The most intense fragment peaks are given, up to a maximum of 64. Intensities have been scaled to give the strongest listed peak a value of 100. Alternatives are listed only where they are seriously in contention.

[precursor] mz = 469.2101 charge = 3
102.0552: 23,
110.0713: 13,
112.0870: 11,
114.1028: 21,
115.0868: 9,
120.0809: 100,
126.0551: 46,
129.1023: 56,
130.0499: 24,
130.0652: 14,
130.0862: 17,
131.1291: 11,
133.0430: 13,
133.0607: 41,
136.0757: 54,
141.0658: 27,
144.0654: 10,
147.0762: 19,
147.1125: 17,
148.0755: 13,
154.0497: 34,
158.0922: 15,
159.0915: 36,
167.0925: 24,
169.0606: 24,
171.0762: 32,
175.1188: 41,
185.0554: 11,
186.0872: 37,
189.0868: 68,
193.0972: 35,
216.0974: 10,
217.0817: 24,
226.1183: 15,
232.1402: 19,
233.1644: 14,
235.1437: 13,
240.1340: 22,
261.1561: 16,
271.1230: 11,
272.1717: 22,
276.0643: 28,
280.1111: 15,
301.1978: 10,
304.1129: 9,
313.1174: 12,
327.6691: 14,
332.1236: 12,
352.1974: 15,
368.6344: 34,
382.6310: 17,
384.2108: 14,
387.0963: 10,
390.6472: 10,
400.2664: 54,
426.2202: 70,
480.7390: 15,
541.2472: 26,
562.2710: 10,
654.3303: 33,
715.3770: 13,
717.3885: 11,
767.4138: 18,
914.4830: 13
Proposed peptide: SEDC[Carbamidomethyl]FILDH[Carbamidomethyl]GR
Confidence: highly likely, 90%
Alternative assignments: none close
Calculated mass: 1404.6092 Da; Share of listed intensity explained: 34%; Bond coverage: 8 of 10; Protein match: Gelsolin (Gsn, P13020); Species: Mus musculus; Residues whose order the peaks leave open: S1-E2, D3-C4
Labelled peaks: 175.12 (y1), 232.14 (y2), 426.22 (y3), 541.25 (y4), 654.33 (y5), 327.67 (y5(2+)), 767.41 (y6), 384.21 (y6(2+)), 914.48 (y7), 217.08 (b2), 158.09 (y1-17), 189.09 (a2), 304.11 (a3), 102.06 (E immonium), 110.07 (H immonium), 112.09 (R-17 immonium), 120.08 (F immonium), 133.04 (C(cam) immonium)

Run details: The sample originates from Mus musculus. Citrated plasma diluted, heparin affinity chromatography, 2 M NaCl eluate adsorbed on StrataClean beads, on-bead trypsin digestion, yeast enolase spike; nanoLC C18 2 h gradient, Q Exactive top10 data-dependent acquisition, Top3 label-free quantification. Experimental condition: strain: CD1; material: plasma; extract: heparin-bound fraction; health: normal pancreas. The proteins had been digested by trypsin. The instrument in this experiment was Q Exactive.